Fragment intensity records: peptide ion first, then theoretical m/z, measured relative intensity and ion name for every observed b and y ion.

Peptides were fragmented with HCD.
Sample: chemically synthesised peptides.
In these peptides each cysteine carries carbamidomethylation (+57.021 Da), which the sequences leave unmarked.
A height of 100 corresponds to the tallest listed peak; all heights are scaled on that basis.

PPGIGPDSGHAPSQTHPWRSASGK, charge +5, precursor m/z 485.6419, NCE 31
986.469 (7) b11+;
915.432 (3) b10+;
895.938 (4) y17++;
888.469 (32) y8+;
791.416 (7) y7+;
778.373 (17) b9+;
755.381 (17) y14++;
744.030 (13) y22+++;
725.023 (5) y21+++;
721.352 (7) b8+;
719.863 (37) y13++;
700.334 (4) b15++;
688.333 (12) b20+++;
687.328 (46) y20+++;
671.337 (25) y12++;
668.321 (19) y19+++;
659.322 (3) b19+++;
649.810 (5) b14++;
635.970 (10) y18+++;
634.320 (27) b7+;
627.821 (6) y11++;
607.289 (3) b18+++;
605.337 (3) y6+;
597.628 (10) y17+++;
585.781 (7) b13++;
568.617 (6) y16+++;
563.791 (6) y10++;
549.610 (6) y15+++;
513.267 (13) y9++;
512.911 (4) b16+++;
503.923 (12) y14+++;
493.738 (15) b11++;
480.244 (47) y13+++;
458.220 (21) b10++;
444.738 (100) y8++;
422.240 (14) b5+;
365.218 (6) b4+;
342.514 (4) y9+++;
303.172 (3) y6++;
296.828 (6) y8+++;
291.166 (4) y3+;
252.134 (3) b3+;
204.134 (8) y2+;
195.113 (5) b2+;
147.113 (11) y1+

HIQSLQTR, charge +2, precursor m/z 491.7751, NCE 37
845.484 (64) y7+;
732.400 (100) y6+;
604.341 (28) y5+;
517.309 (4) y4+;
466.241 (4) b4+;
404.225 (4) y3+;
379.209 (3) b3+;
276.167 (5) y2+;
251.150 (37) b2+;
175.119 (37) y1+

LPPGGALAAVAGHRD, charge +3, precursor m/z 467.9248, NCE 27
1094.570 (2) y12+;
909.490 (4) y9+;
847.504 (1) b10+;
796.406 (11) y8+;
748.435 (5) b9+;
725.369 (11) y7+;
677.398 (3) b8+;
654.332 (10) y6+;
644.841 (13) y14++;
634.865 (1) b14++;
606.361 (1) b7+;
596.315 (100) y13++;
555.263 (26) y5+;
547.789 (6) y12++;
519.278 (2) y11++;
493.277 (3) b6+;
484.226 (16) y4+;
427.205 (4) y3+;
363.188 (2) y7++;
327.670 (5) y6++;
290.146 (2) y2+;
278.135 (7) y5++;
242.617 (2) y4++;
214.106 (1) y3++;
211.144 (16) b2+;
134.045 (4) y1+

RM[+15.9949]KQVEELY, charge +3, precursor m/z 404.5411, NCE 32
917.451 (5) b7+;
788.408 (4) b6+;
659.366 (7) b5+;
560.297 (15) b4+;
515.771 (4) b8++;
459.229 (14) b7++;
432.239 (6) b3+;
394.708 (6) b6++;
330.187 (4) b5++;
304.144 (7) b2+;
295.165 (4) y2+;
280.652 (18) b4++;
182.081 (100) y1+

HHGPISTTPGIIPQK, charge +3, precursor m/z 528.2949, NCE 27
1098.569 (1) b11+;
985.485 (1) b10+;
954.562 (1) y9+;
853.514 (4) y8+;
831.411 (14) b8+;
752.466 (87) y7+;
730.363 (6) b7+;
655.414 (14) y6+;
629.315 (6) b6+;
598.392 (3) y5+;
549.788 (3) b11++;
542.283 (14) b5+;
493.246 (4) b10++;
485.308 (5) y4+;
427.261 (9) y8++;
416.209 (7) b8++;
376.737 (100) y7++;
372.224 (40) y3+;
365.685 (7) b7++;
332.147 (3) b3+;
315.161 (6) b6++;
275.171 (1) y2+;
275.125 (10) b2+;
271.645 (8) b5++;
215.103 (1) b4++;
147.113 (5) y1+